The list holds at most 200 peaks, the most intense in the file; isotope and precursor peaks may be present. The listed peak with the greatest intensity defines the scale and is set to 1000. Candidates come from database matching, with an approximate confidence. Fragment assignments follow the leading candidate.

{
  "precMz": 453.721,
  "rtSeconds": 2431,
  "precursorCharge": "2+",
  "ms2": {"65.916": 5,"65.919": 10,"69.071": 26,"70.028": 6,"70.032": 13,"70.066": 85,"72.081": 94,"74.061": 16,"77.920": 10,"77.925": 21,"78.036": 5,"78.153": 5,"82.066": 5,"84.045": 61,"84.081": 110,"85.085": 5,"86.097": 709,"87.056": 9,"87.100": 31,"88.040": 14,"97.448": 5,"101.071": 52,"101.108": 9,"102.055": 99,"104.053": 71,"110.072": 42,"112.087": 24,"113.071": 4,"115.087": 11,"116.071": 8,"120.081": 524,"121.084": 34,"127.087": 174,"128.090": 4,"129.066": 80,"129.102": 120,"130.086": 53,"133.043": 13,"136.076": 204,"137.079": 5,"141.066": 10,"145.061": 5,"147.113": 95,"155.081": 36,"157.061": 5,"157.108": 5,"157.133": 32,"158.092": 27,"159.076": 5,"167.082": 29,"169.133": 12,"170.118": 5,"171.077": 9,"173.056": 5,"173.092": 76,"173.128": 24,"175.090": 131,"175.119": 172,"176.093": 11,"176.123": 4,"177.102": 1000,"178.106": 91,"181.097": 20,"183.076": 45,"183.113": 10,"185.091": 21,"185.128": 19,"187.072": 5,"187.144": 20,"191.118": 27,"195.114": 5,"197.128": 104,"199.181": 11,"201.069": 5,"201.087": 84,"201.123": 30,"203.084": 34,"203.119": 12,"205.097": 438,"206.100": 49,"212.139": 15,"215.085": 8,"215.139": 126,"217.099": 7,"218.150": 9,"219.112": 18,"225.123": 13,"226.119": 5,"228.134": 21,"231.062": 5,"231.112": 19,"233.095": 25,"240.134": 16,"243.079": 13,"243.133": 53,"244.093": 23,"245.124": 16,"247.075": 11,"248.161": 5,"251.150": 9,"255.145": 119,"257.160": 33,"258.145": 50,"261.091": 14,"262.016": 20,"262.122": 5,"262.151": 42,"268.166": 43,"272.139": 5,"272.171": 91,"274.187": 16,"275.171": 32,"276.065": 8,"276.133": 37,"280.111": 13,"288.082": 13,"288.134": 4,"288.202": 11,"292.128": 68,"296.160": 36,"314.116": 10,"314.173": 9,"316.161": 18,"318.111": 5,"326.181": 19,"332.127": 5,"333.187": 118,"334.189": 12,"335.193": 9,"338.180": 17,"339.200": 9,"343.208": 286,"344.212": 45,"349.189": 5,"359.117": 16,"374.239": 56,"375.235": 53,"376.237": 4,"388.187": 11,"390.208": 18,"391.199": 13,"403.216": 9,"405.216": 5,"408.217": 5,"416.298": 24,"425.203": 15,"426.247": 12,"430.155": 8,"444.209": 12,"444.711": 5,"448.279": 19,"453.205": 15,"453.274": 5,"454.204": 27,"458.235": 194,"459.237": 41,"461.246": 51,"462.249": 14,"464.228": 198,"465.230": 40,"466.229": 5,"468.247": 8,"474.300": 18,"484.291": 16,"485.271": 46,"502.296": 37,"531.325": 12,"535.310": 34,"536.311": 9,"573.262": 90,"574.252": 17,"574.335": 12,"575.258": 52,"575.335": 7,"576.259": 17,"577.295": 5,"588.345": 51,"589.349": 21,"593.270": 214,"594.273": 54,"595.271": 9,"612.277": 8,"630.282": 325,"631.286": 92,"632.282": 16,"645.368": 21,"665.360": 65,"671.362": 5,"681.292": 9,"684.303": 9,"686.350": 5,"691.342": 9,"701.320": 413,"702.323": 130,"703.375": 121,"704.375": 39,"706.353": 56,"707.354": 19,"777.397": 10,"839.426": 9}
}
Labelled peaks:
- 175.119: y1 +R
- 262.151: y2 +S
- 333.187: y3 +A
- 464.228: y4 +M
- 593.270: y5 +E
- 706.353: y6 +I
- 777.397: y7 +A
- 201.087: b2 +EA
- 314.173: b3 +I
- 574.252: b5 +EM
- 157.108: y1-H2O
- 158.092: y1-NH3
- 245.124: y2-NH3
- 316.161: y3-NH3
- 575.258: y5-H2O
- 288.134: y5-H2O++
- 183.076: b2-H2O
- 296.160: b3-H2O
- 425.203: b4-H2O
- 102.055: a1
- 173.092: a2
- 314.116: int(EMA-H2O)
- 332.127: int(EMA)
- 84.045: imm. E-H2O
- 86.097: imm. L/I
- 104.053: imm. M
- 112.087: imm. R-NH3
- 87.100: imm. L/I 13C
- 176.123: y1 13C
- 334.189: y3 13C
- 465.230: y4 13C
- 466.229: y4 13C2
- 576.259: y5-H2O 13C
- 594.273: y5 13C
- 595.271: y5 13C2
- 707.354: y6 13C
First choice: EAIEMASR
ID confidence: 98%
Mods: none; Elemental formula: C36H63N11O14S; Theoretical neutral mass: 905.4277 Da; Explained intensity: 24%; Bonds covered: 7 of 7; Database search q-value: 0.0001; Observed mass: 905.427 Da

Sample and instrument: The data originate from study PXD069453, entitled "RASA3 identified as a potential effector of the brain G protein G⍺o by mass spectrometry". The sample is from Mus musculus. Recorded for this sample: material: whole brain lysate immunoprecipitate; treatment: anti-Gαo IP, GTPγS; dose: 100 µM nucleotide; extract: gel plug in-gel tryptic digest. Peptides were generated by digestion with trypsin. Precursors were fragmented using HCD; instrument: Q Exactive Plus.